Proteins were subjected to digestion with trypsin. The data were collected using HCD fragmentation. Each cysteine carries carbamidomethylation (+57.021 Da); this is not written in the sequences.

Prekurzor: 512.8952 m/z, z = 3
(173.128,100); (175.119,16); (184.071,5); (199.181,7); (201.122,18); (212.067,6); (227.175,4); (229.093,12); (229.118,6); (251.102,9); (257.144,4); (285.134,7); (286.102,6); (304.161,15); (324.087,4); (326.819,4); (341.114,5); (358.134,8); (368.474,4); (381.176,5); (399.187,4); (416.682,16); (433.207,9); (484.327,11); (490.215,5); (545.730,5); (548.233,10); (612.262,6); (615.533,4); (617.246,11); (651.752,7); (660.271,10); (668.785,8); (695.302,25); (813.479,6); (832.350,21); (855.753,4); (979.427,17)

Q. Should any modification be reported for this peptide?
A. No, none.

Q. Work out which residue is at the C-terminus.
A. Arginine, symbol R.

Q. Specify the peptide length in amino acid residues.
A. Its length is 12 residues.

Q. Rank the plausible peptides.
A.
* SLNNEFHFDEER (99%)

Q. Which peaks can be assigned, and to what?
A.
173.128	a2
175.119	y1
201.122	b2
229.093	int. NN
285.134	int. FH
304.161	y2
358.134	int. NNE
416.682	y6++
433.207	y3
490.215	y7++
545.730	y8-H2O++
548.233	y4
660.271	y10-NH3++
668.785	y10++
695.302	y5
832.350	y6
979.427	y7

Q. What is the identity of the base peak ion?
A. Ion a2 is the peak at m/z 173.128: the first 2 residues (SL), charge 1+, minus CO.